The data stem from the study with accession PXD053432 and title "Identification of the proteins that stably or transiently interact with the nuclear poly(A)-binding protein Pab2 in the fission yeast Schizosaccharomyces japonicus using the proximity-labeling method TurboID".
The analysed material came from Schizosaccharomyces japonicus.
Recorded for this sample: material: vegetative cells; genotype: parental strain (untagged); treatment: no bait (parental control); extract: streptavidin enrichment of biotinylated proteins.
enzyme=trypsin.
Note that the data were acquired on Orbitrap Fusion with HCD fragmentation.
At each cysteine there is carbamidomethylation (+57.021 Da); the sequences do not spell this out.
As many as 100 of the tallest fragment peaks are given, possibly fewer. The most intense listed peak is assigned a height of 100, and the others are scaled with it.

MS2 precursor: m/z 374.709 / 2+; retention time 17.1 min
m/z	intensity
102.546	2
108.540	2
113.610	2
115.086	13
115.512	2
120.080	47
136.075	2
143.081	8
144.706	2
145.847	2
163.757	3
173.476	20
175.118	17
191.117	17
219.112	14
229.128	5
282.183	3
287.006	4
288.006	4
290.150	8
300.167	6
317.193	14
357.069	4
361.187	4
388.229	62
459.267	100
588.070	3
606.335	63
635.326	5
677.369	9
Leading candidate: AAFAAAAR
Probability: 0.99
Could also be: none in contention
PTMs: none
Chemical formula: C33H53N11O9
Matched intensity: 86%
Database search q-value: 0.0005
Protein: Small ribosomal subunit protein uS5 (rps2, B6K6X5)
Position in protein: 208-215
Assigned peaks: y(1) = 175.118, y(3) = 317.193, y(4) = 388.229, y(5) = 459.267, y(6) = 606.335, y(7) = 677.369, b(2) = 143.081, b(3) = 290.150, b(4) = 361.187, y(2)-NH3 = 229.128, y(3)-NH3 = 300.167, a(2) = 115.086, internal AF-CO = 191.117, internal AF = 219.112, immonium F = 120.080